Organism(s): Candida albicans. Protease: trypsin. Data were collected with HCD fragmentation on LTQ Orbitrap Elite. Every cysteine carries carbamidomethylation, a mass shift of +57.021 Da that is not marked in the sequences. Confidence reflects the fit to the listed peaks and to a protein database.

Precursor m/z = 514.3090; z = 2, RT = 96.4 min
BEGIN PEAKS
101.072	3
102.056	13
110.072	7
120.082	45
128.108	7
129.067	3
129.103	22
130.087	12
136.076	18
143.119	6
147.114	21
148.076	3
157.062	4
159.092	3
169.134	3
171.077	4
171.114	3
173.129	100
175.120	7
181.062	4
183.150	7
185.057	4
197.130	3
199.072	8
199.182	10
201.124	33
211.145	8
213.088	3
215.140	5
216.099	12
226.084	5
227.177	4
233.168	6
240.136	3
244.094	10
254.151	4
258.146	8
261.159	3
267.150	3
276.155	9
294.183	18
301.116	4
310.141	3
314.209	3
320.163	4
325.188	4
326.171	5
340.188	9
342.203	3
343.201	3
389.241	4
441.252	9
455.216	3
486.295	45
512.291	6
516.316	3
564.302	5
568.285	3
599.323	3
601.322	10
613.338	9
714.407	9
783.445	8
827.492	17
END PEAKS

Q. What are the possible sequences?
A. SILLDPLEK
P(correct): 0.99
Not ruled out: n/a

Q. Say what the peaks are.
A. 102.056 is Imm-E, 129.103 is y1-H2O, 130.087 is y1-NH3, 147.114 is y1, 173.129 is a2, 183.150 is internal PL-CO, 199.182 is internal IL-CO, 201.124 is b2, 211.145 is internal PL, 213.088 is internal DP, 227.177 is internal IL, 258.146 is y2-H2O, 276.155 is y2, 314.209 is b3, 326.171 is internal LDP, 340.188 is internal PLE, 342.203 is internal LLD, 389.241 is y3, 455.216 is internal DPLE, 486.295 is y4, 601.322 is y5, 714.407 is y6, 827.492 is y7
Probable co-eluting peptide: NEGITAFFK (2+), giving 244.094 is b2, 294.183 is y2, 301.116 is b3, 441.252 is y3, 512.291 is y4, 613.338 is y5, 783.445 is y7